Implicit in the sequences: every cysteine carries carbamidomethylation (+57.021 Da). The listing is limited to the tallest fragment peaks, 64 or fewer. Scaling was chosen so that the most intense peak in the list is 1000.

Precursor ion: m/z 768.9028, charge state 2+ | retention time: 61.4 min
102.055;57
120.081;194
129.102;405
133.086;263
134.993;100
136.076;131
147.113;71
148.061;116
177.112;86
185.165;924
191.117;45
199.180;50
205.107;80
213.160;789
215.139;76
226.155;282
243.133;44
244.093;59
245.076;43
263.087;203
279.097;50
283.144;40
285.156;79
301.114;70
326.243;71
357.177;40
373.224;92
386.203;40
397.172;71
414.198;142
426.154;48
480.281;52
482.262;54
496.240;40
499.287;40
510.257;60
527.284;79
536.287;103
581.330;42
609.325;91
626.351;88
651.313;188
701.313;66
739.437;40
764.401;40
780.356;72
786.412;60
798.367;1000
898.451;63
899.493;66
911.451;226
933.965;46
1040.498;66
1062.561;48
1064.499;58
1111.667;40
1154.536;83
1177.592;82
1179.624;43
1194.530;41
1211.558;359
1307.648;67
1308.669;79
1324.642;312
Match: VILGNELPKFYDE - confident
PTMs: none
Calculated mass: 1535.7872 Da
Precursor mass error: +2.5 ppm
Matched intensity: 74%
Cleavages seen: 10 of 12
Protein: Proteasome subunit beta type-9 (PSMB9, P28065)
Precursor neutral mass: 1535.791 Da
Stretches of unproven order: V1-I2, K9-F10
Peak labels:
102.055 immonium E
120.081 immonium F
136.076 immonium Y
148.061 y1
185.165 a2
213.160 b2
215.139 int(EL-CO)
226.155 int(PK)
243.133 int(EL)
244.093 int(NE)
245.076 y2-H2O
263.087 y2
279.097 int(YD)
285.156 int(LGN)
301.114 int(GNE)
326.243 b3
357.177 int(NEL)
373.224 int(PKF)
414.198 int(LGNE)
426.154 y3
480.281 b5-NH3
536.287 int(PKFY)
609.325 b6-NH3
626.351 b6
651.313 int(PKFYD)
701.313 y5
739.437 b7
780.356 y6-H2O
798.367 y6
911.451 y7
1040.498 y8
1154.536 y9
1194.530 y10-NH3
1211.558 y10
1324.642 y11

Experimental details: Material from Homo sapiens was analysed. Sample conditions: run type: fraction series; material: ureter tissue; clinical group: healthy; extract: whole tissue protein extract, OFFGel isoelectric focusing prefractionation, tryptic digest; method: Q Exactive, 120 min reversed-phase gradient, DDA; fraction: OFFGel fraction 2. Fragmentation used: HCD.